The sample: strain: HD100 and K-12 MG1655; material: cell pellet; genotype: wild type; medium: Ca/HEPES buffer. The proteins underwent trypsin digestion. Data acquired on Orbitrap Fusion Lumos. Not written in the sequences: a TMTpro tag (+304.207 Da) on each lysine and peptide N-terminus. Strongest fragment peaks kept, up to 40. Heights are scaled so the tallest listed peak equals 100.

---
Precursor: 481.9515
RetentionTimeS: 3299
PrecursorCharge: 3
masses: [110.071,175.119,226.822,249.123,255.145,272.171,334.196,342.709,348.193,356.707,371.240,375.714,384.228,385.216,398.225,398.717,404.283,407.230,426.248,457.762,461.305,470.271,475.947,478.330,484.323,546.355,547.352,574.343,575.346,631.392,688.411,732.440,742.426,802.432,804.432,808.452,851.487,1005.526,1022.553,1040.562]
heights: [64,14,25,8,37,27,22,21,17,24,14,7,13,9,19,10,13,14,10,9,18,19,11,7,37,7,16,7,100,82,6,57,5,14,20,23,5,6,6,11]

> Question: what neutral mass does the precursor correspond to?
In daltons, 1442.833, from (m/z − 1.00728) × 3.

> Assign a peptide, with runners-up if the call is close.
VGNHTFLVPR
Assignment confidence: confident

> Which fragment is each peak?
b3 at 575.35 | y5 at 631.39 | Imm-H at 110.07 | y6 at 732.44 | y4 at 484.32 | y2-17 at 255.15 | y2 at 272.17 | b4^2 at 356.71 | b5-18^2 at 398.23 | b2 at 461.31 | b4-17^2 at 348.19 | a3 at 547.35 | y3 at 371.24 | y1 at 175.12 | b5^2 at 407.23 | b1 at 404.28 | prec-18^3 at 475.95 | y9 at 1040.56 | b5-17^2 at 398.72 | y7-18^2 at 426.25 | TF internal at 249.12 | y9-18 at 1022.55 | y7-18 at 851.49

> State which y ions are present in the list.
y1, y2, y3, y4, y5, y6 and y9.

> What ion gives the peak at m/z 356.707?
The annotation at m/z 356.707 is b4^2, which stands for the first 4 residues (VGNH), charge 2+.

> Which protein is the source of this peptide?
Probable cell wall hydrolase (cwlJ, Q6MP72), residues 182 to 191.

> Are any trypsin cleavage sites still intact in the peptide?
No.